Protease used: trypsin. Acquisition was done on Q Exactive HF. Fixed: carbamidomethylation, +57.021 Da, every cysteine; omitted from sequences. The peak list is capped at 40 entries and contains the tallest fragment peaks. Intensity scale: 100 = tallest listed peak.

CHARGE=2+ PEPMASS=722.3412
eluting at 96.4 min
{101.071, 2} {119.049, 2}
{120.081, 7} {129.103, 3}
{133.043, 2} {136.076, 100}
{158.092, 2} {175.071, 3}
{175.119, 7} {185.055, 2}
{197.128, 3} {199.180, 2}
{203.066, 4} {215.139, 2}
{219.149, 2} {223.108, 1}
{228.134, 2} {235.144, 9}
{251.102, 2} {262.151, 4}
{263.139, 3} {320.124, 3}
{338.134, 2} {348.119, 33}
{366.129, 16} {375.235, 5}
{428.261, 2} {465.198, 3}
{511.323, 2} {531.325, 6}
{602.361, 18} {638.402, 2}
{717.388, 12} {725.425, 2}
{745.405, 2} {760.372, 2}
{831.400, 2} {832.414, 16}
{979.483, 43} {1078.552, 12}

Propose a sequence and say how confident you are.
- DSYVFDDAGVLSR - confident

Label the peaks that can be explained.
  136.076 imm Y
  979.483 y9
  348.119 b3-H2O
  602.361 y6
  366.129 b3
  832.414 y8
  717.388 y7
  1078.552 y10
  235.144 internal-YV-CO
  175.119 y1
  120.081 imm F
  531.325 y5
  375.235 y3
  203.066 b2
  262.151 y2
  263.139 internal-YV
  175.071 a2
  465.198 b4
  338.134 a3
  185.055 b2-H2O
  228.134 internal-AGV
  158.092 y1-NH3
  251.102 internal-SY
  223.108 internal-SY-CO

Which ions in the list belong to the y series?
y1, y2, y3, y5, y6, y7, y8, y9 and y10.